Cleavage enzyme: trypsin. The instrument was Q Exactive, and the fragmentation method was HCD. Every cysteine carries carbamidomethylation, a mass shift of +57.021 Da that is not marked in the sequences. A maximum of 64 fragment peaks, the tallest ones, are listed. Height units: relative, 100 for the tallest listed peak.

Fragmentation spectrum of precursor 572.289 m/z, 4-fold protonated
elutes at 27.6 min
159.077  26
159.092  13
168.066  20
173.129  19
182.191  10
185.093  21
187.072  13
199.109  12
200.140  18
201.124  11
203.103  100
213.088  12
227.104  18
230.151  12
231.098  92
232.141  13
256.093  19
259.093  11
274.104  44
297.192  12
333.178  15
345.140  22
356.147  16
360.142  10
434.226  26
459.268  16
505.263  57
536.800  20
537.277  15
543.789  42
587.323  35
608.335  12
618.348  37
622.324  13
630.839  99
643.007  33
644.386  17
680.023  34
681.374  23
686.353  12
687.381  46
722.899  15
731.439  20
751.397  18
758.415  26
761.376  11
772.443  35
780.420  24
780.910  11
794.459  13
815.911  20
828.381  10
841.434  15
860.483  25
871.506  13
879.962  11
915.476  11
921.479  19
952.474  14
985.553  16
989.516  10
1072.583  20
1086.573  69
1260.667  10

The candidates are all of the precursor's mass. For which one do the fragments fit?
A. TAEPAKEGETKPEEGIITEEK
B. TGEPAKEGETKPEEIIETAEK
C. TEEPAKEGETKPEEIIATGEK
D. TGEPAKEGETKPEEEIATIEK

C; TEEPAKEGETKPEEIIATGEK. The b and y ion matches total 1 for A, 1 for B, 16 for C and 1 for D.

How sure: confident, 99%
What each peak is:
mz,ion
203.103,a2
213.088,b2-H2O
231.098,b2
297.192,internal PAK
333.178,y3
356.147,internal EEP
360.142,b3
434.226,y4
505.263,y5
543.789,y10++
618.348,y6
643.007,y18+++
731.439,y7
751.397,y14++
815.911,y15++
860.483,y8
879.962,y16++
915.476,y17++
989.516,y9
1086.573,y10
Another precursor seems to contribute: CVKPPVIYGDVSRPK [z=3] - b6 681.374, y7 758.415, b7 794.459, y8 921.479